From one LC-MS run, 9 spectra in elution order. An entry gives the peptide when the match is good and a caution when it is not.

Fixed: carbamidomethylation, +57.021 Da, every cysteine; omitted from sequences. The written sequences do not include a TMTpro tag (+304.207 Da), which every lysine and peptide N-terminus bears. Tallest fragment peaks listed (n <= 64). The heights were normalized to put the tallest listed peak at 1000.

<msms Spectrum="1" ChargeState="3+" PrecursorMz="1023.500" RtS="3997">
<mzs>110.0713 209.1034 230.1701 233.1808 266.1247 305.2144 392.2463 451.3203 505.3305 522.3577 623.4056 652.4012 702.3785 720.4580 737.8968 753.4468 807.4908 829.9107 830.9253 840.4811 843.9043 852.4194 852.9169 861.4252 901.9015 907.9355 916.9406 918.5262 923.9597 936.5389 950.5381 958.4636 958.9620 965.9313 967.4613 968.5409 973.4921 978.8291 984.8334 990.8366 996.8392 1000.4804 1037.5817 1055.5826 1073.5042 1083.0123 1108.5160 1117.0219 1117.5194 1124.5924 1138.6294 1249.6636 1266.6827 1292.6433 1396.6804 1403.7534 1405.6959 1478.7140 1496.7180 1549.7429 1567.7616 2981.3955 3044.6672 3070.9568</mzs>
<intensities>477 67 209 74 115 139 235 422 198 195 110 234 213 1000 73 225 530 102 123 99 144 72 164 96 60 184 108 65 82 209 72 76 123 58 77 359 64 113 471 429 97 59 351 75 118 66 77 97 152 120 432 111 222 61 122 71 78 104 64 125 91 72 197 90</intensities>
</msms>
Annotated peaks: 451.3203 y1 +K; 522.3577 y2 +A; 623.4056 y3 +T; 720.4580 y4 +P; 807.4908 y5 +S; 936.5389 y6 +E; 1037.5817 y7 +T; 1138.6294 y8 +T; 1266.6827 y9 +Q; 1403.7534 y10 +H; 702.3785 y10^2+; 737.8968 y11^2+ +A; 830.9253 y13^2+ +GE; 923.9597 y15^2+ +GE; 392.2463 b1 +S; 505.3305 b2 +L; 652.4012 b3 +F; 753.4468 b4 +T; 840.4811 b5 +S; 968.5409 b6 +Q; 901.9015 b14^2+; 965.9313 b15^2+ +Q; 918.5262 y6-H2O; 1249.6636 y9-NH3; 958.4636 y16-H3PO4^2+; 1124.5924 b8-H3PO4; 1496.7180 b12-H3PO4; 1567.7616 b13-H3PO4; 852.9169 b14-H3PO4^2+; 916.9406 b15-H3PO4^2+; 967.4613 b16-H3PO4^2+; 990.8366 prec-H3PO4^3+; 209.1034 AH internal; 266.1247 HQ internal; 110.0713 immonium H; 305.2144 tag ion; 958.9620 y16-H3PO4^2+ isotope
Ranking:
- SLFTSQSS(+79.97)GEGEAHQTTESPTAK (0.98)
Modifications: phosphorylation on S8; Molecular formula: C114[13C]14H205N30[15N]4O50P; Explained intensity: 71%; Cleavages seen: 19 of 22; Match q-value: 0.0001; From protein: Inactive tyrosine-protein kinase PEAK1 (Peak1, Q69Z38); Protein positions: 818-840

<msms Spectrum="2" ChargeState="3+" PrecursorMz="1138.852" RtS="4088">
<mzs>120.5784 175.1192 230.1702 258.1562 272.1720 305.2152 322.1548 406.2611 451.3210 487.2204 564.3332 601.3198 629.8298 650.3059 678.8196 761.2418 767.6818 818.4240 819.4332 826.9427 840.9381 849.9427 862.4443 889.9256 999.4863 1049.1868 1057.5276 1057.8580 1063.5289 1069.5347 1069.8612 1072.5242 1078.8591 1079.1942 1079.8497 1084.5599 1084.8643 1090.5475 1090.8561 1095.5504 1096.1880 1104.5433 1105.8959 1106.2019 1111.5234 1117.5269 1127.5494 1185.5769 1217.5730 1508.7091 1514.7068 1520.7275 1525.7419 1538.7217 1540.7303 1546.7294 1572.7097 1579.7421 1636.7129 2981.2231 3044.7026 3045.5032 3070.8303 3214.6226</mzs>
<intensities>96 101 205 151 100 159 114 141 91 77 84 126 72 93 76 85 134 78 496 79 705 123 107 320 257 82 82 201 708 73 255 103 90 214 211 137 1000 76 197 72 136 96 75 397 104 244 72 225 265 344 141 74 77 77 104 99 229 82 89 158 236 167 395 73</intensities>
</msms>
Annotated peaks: 175.1192 y1 +R; 322.1548 y2 +M(+15.99); 1636.7129 y14; 406.2611 b1 +T; 564.3332 b3 +GT; 650.3059 b8^2+; 678.8196 b9^2+ +G; 889.9256 b13^2+; 258.1562 y2-CH4SO; 999.4863 y9-CH4SO; 1572.7097 y14-CH4SO; 819.4332 b5-H3PO4; 601.3198 b8-H3PO4^2+; 629.8298 b9-H3PO4^2+; 840.9381 b13-H3PO4^2+; 1063.5289 b17-H3PO4^2+; 1127.5494 b18-H3PO4^2+; 1106.2019 prec-H3PO4^3+; 1117.5269 prec-CH4SO^3+; 305.2152 tag ion
Ranking:
- TGTWS(+79.97)PERGPPIDM(+15.99)PNSQPNSQSVEM(+15.99)R (0.90)
Modifications: phosphorylation on S5, oxidation on M14 and oxidation on M26; Molecular formula: C133[13C]7H222N39[15N]2O52PS2; Explained intensity: 40%; Cleavages seen: 7 of 26; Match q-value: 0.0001

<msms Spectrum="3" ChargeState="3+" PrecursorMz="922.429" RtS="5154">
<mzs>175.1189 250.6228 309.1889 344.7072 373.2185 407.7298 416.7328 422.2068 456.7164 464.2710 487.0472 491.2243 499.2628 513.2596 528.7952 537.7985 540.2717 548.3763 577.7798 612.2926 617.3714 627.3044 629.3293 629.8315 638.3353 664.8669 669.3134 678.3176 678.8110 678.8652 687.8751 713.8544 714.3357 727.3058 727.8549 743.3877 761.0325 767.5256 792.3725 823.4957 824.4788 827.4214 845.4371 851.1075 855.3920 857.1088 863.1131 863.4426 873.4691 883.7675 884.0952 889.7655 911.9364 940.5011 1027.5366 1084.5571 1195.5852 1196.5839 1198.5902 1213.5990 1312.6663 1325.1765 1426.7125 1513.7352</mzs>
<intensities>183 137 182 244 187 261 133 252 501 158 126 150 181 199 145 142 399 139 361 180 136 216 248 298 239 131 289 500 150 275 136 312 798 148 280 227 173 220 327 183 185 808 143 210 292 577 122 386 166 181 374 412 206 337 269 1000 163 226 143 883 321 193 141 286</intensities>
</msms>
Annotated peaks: 175.1189 y1 +R; 540.2717 y4 +PHM; 627.3044 y5 +S; 714.3357 y6 +S; 827.4214 y7 +I; 940.5011 y8 +I; 1027.5366 y9 +S; 1084.5571 y10 +G; 1213.5990 y11 +E; 1312.6663 y12 +V; 1426.7125 y13 +N; 713.8544 y13^2+; 1513.7352 y14 +S; 422.2068 b5^2+; 727.3058 b10^2+; 1195.5852 y11-H2O; 1196.5839 y11-NH3; 617.3714 b3-H3PO4; 309.1889 b3-H3PO4^2+; 344.7072 b4-H3PO4^2+; 373.2185 b5-H3PO4^2+; 456.7164 b6-H3PO4^2+; 513.2596 b7-H3PO4^2+; 577.7798 b8-H3PO4^2+; 678.3176 b10-H3PO4^2+; 727.8549 b11-H3PO4^2+; 792.3725 b12-H3PO4^2+; 889.7655 prec-H3PO4^3+
Ranking:
- RSS(+79.97)AGS(+79.97)LESNVEGSIISSPHMR (0.70)
- RS(+79.97)SAGS(+79.97)LESNVEGSIISSPHMR (0.30)
Localization is not certain.
From protein: IQ motif and Sec7 domain 1 (Iqsec1, E9PUA3); Protein positions: 922-943

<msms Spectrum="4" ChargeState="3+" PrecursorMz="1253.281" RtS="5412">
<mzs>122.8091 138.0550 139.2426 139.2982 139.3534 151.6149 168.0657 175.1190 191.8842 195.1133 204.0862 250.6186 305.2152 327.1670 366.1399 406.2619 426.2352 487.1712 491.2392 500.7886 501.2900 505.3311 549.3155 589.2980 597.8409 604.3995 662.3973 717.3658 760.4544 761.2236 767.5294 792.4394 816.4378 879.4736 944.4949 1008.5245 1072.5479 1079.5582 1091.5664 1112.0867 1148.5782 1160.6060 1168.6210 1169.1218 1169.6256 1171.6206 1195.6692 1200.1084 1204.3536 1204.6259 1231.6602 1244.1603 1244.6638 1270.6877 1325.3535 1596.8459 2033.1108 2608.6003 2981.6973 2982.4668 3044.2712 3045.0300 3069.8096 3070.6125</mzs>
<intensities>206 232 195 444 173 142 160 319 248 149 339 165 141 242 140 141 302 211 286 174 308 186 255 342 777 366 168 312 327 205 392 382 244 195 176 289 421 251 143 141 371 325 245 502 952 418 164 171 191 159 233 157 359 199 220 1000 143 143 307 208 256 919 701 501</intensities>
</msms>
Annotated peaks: 175.1190 y1 +R; 589.2980 y5; 717.3658 y6 +Q; 816.4378 y7 +V; 944.4949 y8 +Q; 1072.5479 y9 +Q; 1171.6206 y10 +V; 1270.6877 y11 +V; 1596.8459 y14 +PTQ; 792.4394 b5; 879.4736 b6 +S; 1008.5245 b7 +E; 1079.5582 b8 +A; 1112.0867 y21-H2O^2+; 1148.5782 b9-H3PO4; 327.1670 PTQ internal; 426.2352 VPTQ internal; 305.2152 tag ion
Ranking:
- ASETVSEAS(+79.97)PSSTASQTGVPTQVVQQVQGTQQR (0.85)
- anything else (0.15)
Modifications: phosphorylation on S9; Molecular formula: C145[13C]7H255N44[15N]2O62P; Explained intensity: 30%; Cleavages seen: 13 of 32; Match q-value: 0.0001

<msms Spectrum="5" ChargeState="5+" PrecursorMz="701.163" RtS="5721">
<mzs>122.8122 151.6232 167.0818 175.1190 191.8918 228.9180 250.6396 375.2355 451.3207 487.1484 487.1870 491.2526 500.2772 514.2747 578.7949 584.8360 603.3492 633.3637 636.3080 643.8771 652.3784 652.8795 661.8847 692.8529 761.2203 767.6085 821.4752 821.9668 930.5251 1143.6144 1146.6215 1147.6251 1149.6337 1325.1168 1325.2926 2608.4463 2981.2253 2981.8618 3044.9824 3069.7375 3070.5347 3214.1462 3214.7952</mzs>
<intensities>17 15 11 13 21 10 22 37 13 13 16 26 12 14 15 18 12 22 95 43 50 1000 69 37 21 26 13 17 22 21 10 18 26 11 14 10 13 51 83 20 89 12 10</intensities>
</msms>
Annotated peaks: 451.3207 y1 +K; 584.8360 y8^2+; 633.3637 y9^2+ +P; 514.2747 b6^2+; 578.7949 b7^2+ +E; 636.3080 b8^2+ +D; 692.8529 b9^2+ +L; 821.4752 y13-H3PO4^2+; 652.3784 b3-H2O
Ranking:
- EVHDELEDLPSPPPPLS(+79.97)PPPTTSPHK (0.80)
- EVHDELEDLPS(+79.97)PPPPLSPPPTTSPHK (0.10)
Localization is not certain.
From protein: Gephyrin (Gphn, Q8BUV3); Protein positions: 178-203

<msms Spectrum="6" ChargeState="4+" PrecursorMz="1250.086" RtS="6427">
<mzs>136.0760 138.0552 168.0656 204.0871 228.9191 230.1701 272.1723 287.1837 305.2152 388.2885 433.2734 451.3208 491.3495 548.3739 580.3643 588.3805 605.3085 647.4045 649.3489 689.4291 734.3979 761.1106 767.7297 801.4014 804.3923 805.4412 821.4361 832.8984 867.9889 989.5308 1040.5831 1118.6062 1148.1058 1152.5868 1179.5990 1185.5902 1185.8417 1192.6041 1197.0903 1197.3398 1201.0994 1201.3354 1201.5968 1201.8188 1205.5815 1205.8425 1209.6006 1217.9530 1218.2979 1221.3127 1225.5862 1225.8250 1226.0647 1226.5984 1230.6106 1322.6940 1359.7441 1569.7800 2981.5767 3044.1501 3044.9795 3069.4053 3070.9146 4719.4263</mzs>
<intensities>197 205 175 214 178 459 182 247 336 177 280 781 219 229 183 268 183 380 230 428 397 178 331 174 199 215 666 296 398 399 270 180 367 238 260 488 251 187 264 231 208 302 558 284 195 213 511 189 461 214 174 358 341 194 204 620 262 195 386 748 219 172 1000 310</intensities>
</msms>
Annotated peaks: 451.3208 y1 +K; 588.3805 y2 +H; 689.4291 y3 +T; 1179.5990 y7; 433.2734 b1 +Q; 734.3979 b4 +ATE; 821.4361 b5 +S; 989.5308 b7 +PA; 1152.5868 b8 +Y; 1209.6006 b9 +G; 1322.6940 b10 +I; 1040.5831 b14^2+; 832.8984 y12-H3PO4^2+; 1225.5862 prec-H3PO4^4+; 136.0760 immonium Y; 305.2152 tag ion
Ranking:
- QATESPAYGIPLKDGS(+79.97)EQTDEEAEGPFS(+79.97)DDEM(+15.99)VTHK (0.55)
- QATESPAYGIPLKDGSEQT(+79.97)DEEAEGPFS(+79.97)DDEM(+15.99)VTHK (0.30)
Localization is not certain.
From protein: Receptor expression-enhancing protein 3 (Reep3, Q99KK1); Protein positions: 182-217

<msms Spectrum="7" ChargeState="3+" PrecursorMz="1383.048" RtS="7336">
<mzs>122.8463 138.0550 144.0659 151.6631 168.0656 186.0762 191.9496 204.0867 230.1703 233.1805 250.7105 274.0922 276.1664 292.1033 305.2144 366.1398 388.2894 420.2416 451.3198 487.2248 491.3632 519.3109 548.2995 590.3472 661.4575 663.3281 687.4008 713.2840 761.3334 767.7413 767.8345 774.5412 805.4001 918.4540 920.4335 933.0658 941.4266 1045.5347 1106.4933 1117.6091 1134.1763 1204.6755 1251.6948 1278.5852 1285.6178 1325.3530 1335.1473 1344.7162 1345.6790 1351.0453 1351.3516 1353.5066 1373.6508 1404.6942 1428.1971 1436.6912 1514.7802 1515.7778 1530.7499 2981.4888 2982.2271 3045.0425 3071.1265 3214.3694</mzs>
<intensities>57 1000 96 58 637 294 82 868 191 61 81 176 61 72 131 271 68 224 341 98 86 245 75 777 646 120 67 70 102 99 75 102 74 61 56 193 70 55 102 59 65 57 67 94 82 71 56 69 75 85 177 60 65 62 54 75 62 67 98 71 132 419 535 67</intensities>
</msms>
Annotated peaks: 451.3198 y1 +K; 661.4575 y3 +PI; 774.5412 y4 +L; 933.0658 y11^2+; 1117.6091 y14^2+ +TTS(+79.97); 420.2416 b1 +D; 519.3109 b2 +V; 590.3472 b3 +A; 687.4008 b4 +P; 305.2144 tag ion
Ranking:
- DVAPPM(+15.99)EEEIVPGNDTTS(+79.97)PKETETTLPIK (0.70)
- DVAPPM(+15.99)EEEIVPGNDTT(+79.97)SPKETETTLPIK (0.10)
- DVAPPM(+15.99)EEEIVPGNDT(+79.97)TSPKETETTLPIK (0.10)
Localization is not certain.
From protein: Microtubule-associated protein 4 (Map4, P27546); Protein positions: 328-356

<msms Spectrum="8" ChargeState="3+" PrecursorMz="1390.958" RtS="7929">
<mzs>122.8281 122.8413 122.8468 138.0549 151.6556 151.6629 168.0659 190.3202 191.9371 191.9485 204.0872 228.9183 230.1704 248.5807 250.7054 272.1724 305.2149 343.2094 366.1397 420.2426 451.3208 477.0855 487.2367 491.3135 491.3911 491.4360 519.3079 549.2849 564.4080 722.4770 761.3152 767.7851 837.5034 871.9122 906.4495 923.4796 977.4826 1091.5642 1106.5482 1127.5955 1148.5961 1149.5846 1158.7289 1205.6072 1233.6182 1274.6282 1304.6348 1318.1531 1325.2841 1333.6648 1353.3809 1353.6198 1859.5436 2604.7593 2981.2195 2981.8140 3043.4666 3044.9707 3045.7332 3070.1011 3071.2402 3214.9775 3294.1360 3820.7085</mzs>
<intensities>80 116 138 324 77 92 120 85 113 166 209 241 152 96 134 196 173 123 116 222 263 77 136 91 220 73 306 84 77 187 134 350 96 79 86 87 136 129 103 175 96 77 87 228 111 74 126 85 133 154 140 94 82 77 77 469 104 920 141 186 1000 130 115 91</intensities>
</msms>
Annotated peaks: 272.1724 y2 +PR; 343.2094 y3 +A; 923.4796 y8; 1091.5642 y10 +PA; 1148.5961 y11 +G; 1205.6072 y12 +G; 1333.6648 y14 +GA; 549.2849 b2 +ED; 906.4495 b6; 977.4826 b7 +A; 1304.6348 b11; 871.9122 y18-H3PO4^2+; 305.2149 tag ion
Ranking:
- EDAGTQAGAQACVSVAVS(+79.97)PM(+15.99)S(+79.97)PQDGAGGPAFSFQAAPR (0.60)
- EDAGTQAGAQACVS(+79.97)VAVSPM(+15.99)S(+79.97)PQDGAGGPAFSFQAAPR (0.20)
- EDAGTQAGAQACVS(+79.97)VAVS(+79.97)PM(+15.99)SPQDGAGGPAFSFQAAPR (0.05)
Localization is not certain.
From protein: G protein-regulated inducer of neurite outgrowth 1 (Gprin1, Q3UNH4); Protein positions: 724-761

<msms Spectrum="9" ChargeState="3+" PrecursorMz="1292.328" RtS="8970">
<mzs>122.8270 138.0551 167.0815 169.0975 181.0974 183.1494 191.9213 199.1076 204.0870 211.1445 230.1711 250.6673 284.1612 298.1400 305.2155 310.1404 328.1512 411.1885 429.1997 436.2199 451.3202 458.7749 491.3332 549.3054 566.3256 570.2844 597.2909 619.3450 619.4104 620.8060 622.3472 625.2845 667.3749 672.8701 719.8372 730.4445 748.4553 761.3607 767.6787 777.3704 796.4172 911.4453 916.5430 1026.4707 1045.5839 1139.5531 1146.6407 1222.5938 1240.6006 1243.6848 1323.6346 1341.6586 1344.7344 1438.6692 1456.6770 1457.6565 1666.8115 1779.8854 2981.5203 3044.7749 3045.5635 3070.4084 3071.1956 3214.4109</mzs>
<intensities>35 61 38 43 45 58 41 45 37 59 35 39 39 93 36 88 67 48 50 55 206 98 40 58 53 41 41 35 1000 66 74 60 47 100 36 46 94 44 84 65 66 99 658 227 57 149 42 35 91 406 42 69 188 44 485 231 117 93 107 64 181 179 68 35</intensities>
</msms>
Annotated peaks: 451.3202 y1 +K; 619.4104 y3 +PA; 748.4553 y4 +E; 916.5430 y6 +PA; 458.7749 y6^2+; 1045.5839 y7 +E; 1146.6407 y8 +T; 1243.6848 y9 +P; 622.3472 y9^2+; 1344.7344 y10 +T; 672.8701 y10^2+; 566.3256 b3 +GGF; 667.3749 b4 +T; 796.4172 b5 +E; 911.4453 b6 +D; 1026.4707 b7 +D; 1139.5531 b8 +L; 1240.6006 b9 +T; 1341.6586 b10 +T; 1456.6770 b11 +D; 1666.8115 b13 +PL; 1779.8854 b14 +L; 730.4445 y4-H2O; 1222.5938 b9-H2O; 1323.6346 b10-H2O; 1438.6692 b11-H2O; 169.0975 PA internal; 181.0974 TP-H2O internal; 183.1494 PL-CO internal; 199.1076 TP internal; 211.1445 PL internal; 284.1612 PSV internal; 298.1400 EPA internal; 310.1404 PTE-H2O internal; 328.1512 PTE internal; 429.1997 TPTE internal; 625.2845 PTEPAE internal; 305.2155 tag ion
Ranking:
- GGFTEDDLTTDPLLSTS(+79.97)PSVITPTEPAEPAK (0.60)
- GGFTEDDLTTDPLLSTSPS(+79.97)VITPTEPAEPAK (0.15)
- GGFTEDDLTTDPLLS(+79.97)TSPSVITPTEPAEPAK (0.10)
- GGFTEDDLTTDPLLST(+79.97)SPSVITPTEPAEPAK (0.05)
Localization is not certain.
From protein: Microtubule-associated protein 9 (Map9, Q3TRR0); Protein positions: 319-349

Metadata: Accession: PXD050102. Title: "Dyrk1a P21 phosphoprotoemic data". Sample from Mus musculus. Sample conditions: material: whole brain; time: postnatal day 21; extract: phosphopeptide immunoaffinity enrichment. The protease used was trypsin. Spectra were acquired by HCD fragmentation; the instrument was Orbitrap Fusion.